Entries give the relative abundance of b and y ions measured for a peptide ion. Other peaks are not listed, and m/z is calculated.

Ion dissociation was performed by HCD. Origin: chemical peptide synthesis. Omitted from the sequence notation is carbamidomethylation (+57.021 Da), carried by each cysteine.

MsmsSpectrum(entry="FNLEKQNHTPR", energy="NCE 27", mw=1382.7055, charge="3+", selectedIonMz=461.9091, mz=[175.119, 255.643, 262.119, 272.172, 312.664, 373.219, 375.203, 376.694, 440.741, 505.262, 506.254, 510.278, 561.804, 618.826, 624.321, 752.380, 880.475, 1009.517], intensity=[5, 6, 41, 12, 5, 19, 5, 5, 25, 45, 9, 9, 100, 71, 38, 9, 5, 4], label=["y1", "y4²⁺", "b2", "y2", "y5²⁺", "y3", "b3", "y6²⁺", "y7²⁺", "y8²⁺", "b8²⁺", "y4", "y9²⁺", "y10²⁺", "y5", "y6", "y7", "y8"])

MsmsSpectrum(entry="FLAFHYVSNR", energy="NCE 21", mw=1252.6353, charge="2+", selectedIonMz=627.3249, mz=[175.119, 261.160, 332.197, 376.194, 388.196, 461.730, 475.262, 497.249, 553.791, 616.324, 638.326, 775.385, 779.388, 922.453], intensity=[13, 65, 16, 56, 12, 28, 17, 100, 16, 33, 51, 66, 12, 14], label=["y1", "b2", "b3", "y3", "y6²⁺", "y7²⁺", "y4", "y8²⁺", "y9²⁺", "b5", "y5", "y6", "b6", "y7"])

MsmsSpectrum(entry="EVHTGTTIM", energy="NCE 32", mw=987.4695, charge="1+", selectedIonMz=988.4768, mz=[366.177, 467.225, 524.246, 625.294, 726.342, 760.366, 839.426], intensity=[100, 45, 11, 25, 21, 35, 15], label=["b3", "b4", "b5", "b6", "b7", "y7", "b8"])

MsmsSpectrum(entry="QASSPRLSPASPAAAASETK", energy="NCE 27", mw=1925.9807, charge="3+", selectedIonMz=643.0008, mz=[147.113, 200.103, 248.160, 423.222, 464.235, 466.738, 535.272, 541.783, 550.783, 606.309, 677.346, 748.384, 777.418, 820.934, 827.437, 845.436, 864.450, 899.968, 932.468, 995.527, 1003.505, 1082.559], intensity=[3, 12, 12, 100, 6, 15, 9, 6, 6, 21, 30, 21, 9, 6, 6, 52, 55, 12, 9, 6, 3, 18], label=["y1", "b2", "y2", "y9²⁺", "y4", "y10²⁺", "y5", "b11²⁺", "y12²⁺", "y6", "y7", "y8", "y16²⁺", "y17²⁺", "b8", "y9", "y18²⁺", "y19²⁺", "y10", "b10", "y11", "b11"])

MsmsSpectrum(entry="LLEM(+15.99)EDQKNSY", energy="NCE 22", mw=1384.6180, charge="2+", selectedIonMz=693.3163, mz=[182.081, 227.175, 269.113, 356.218, 383.156, 502.242, 503.253, 511.251, 559.263, 580.232, 602.779, 632.296, 636.774, 639.310, 747.323, 754.337, 875.382, 883.379, 1003.477, 1030.415, 1117.519, 1159.457, 1204.551, 1272.541], intensity=[20, 56, 48, 20, 12, 8, 16, 28, 32, 44, 100, 12, 20, 16, 16, 20, 20, 20, 20, 32, 24, 44, 8, 4], label=["y1", "b2", "y2", "b3", "y3", "b8²⁺", "b4", "y4", "b9²⁺", "y9²⁺", "b10²⁺", "b5", "y10²⁺", "y5", "b6", "y6", "b7", "y7", "b8", "y8", "b9", "y9", "b10", "y10"])

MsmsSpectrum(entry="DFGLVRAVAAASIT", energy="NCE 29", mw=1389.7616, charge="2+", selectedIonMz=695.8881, mz=[120.066, 233.150, 263.103, 320.124, 320.182, 380.211, 391.219, 429.745, 433.208, 462.256, 465.264, 500.782, 532.277, 533.293, 536.301, 579.817, 632.361, 688.378, 759.415, 858.483, 859.500, 929.520, 958.568, 1000.557, 1071.595, 1128.674, 1158.627, 1271.711], intensity=[8, 30, 16, 21, 7, 1, 4, 7, 11, 3, 25, 50, 5, 4, 22, 17, 3, 7, 8, 43, 20, 45, 7, 43, 55, 4, 100, 4], label=["y1", "y2", "b2", "b3", "y3", "b7²⁺", "y4", "b8²⁺", "b4", "y5", "b9²⁺", "b10²⁺", "b5", "y6", "b11²⁺", "b12²⁺", "y7", "b6", "b7", "b8", "y9", "b9", "y10", "b10", "b11", "y12", "b12", "b13"])

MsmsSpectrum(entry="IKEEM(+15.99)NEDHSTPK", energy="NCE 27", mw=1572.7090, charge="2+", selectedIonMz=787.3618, mz=[242.186, 244.166, 345.213, 371.229, 432.245, 569.304, 665.783, 666.772, 684.331, 730.820, 927.417, 1005.419, 1074.452, 1142.478, 1203.495, 1330.558, 1332.537], intensity=[36, 100, 10, 14, 14, 38, 20, 36, 10, 26, 10, 30, 22, 14, 14, 44, 50], label=["b2", "y2", "y3", "b3", "y4", "y5", "b11²⁺", "y11²⁺", "y6", "y12²⁺", "y8", "b8", "y9", "b9", "y10", "b11", "y11"])

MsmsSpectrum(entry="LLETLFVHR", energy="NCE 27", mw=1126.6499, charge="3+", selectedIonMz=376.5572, mz=[156.593, 175.119, 206.127, 227.175, 279.661, 312.178, 336.203, 356.218, 386.727, 411.246, 451.248, 457.266, 507.790, 558.315, 671.399, 772.446, 901.489], intensity=[3, 35, 3, 21, 18, 64, 17, 2, 17, 82, 11, 4, 8, 100, 37, 33, 7], label=["y2²⁺", "y1", "y3²⁺", "b2", "y4²⁺", "y2", "y5²⁺", "b3", "y6²⁺", "y3", "y7²⁺", "b4", "y8²⁺", "y4", "y5", "y6", "y7"])

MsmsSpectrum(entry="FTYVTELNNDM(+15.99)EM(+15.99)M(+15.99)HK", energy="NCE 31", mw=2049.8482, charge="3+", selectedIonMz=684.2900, mz=[147.113, 249.123, 284.172, 412.187, 578.242, 599.220, 655.762, 707.285, 720.284, 770.807, 820.342, 901.873, 969.347, 1083.390, 1197.433, 1310.517], intensity=[34, 96, 27, 19, 13, 18, 64, 18, 29, 100, 45, 18, 15, 18, 36, 15], label=["y1", "b2", "y2", "b3", "y4", "y9²⁺", "y10²⁺", "y5", "y11²⁺", "y12²⁺", "y13²⁺", "y14²⁺", "y7", "y8", "y9", "y10"])

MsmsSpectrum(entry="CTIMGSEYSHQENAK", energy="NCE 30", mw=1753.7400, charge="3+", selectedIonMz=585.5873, mz=[147.113, 218.150, 262.086, 332.193, 363.680, 375.170, 407.196, 461.235, 488.728, 589.294, 596.765, 625.276, 690.796, 726.353, 747.338, 797.862, 813.385, 976.448, 1105.491, 1249.544], intensity=[15, 6, 37, 6, 8, 16, 4, 7, 10, 15, 15, 80, 100, 14, 49, 10, 21, 16, 3, 18], label=["y1", "y2", "b2", "y3", "y6²⁺", "b3", "y7²⁺", "y4", "y8²⁺", "y5", "y10²⁺", "y11²⁺", "y12²⁺", "y6", "y13²⁺", "y14²⁺", "y7", "y8", "y9", "y11"])

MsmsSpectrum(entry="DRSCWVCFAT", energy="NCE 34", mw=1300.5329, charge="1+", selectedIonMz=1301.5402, mz=[272.135, 338.171, 359.167, 498.202, 519.198, 705.277, 783.349, 804.346, 964.376, 1111.445, 1182.482, 1186.513], intensity=[23, 2, 25, 10, 16, 12, 2, 14, 7, 8, 17, 100], label=["b2", "y3", "b3", "y4", "b4", "b5", "y6", "b6", "b7", "b8", "b9", "y9"])

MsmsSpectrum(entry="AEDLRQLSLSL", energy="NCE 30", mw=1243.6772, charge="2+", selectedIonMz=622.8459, mz=[132.102, 201.087, 219.134, 316.114, 332.218, 357.182, 413.725, 419.250, 457.241, 513.783, 557.299, 585.299, 713.358, 816.494, 826.442, 913.474, 929.578, 1026.558, 1044.605, 1113.590], intensity=[21, 15, 100, 8, 7, 3, 3, 2, 15, 3, 10, 6, 10, 5, 32, 47, 3, 62, 12, 12], label=["y1", "b2", "y2", "b3", "y3", "b6²⁺", "b7²⁺", "y4", "b8²⁺", "b9²⁺", "b10²⁺", "b5", "b6", "y7", "b7", "b8", "y8", "b9", "y9", "b10"])

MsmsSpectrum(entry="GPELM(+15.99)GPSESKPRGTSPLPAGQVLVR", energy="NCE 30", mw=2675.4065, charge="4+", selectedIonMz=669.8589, mz=[155.081, 175.119, 274.187, 284.124, 387.271, 397.208, 420.259, 486.340, 543.263, 544.244, 575.614, 601.265, 614.398, 645.660, 671.420, 688.346, 711.731, 742.457, 760.742, 798.437, 814.391, 839.510, 862.917, 914.392, 919.459, 1003.504, 1067.092], intensity=[7, 8, 4, 14, 13, 6, 100, 14, 5, 8, 10, 3, 9, 2, 50, 3, 2, 38, 2, 3, 38, 94, 3, 2, 63, 2, 2], label=["b2", "y1", "y2", "b3", "y3", "b4", "y8²⁺", "y4", "b16³⁺", "b5", "b17³⁺", "b6", "y5", "b19³⁺", "y6", "b21³⁺", "y21³⁺", "y7", "y22³⁺", "y23³⁺", "b16²⁺", "y8", "b17²⁺", "b9", "b18²⁺", "b20²⁺", "y21²⁺"])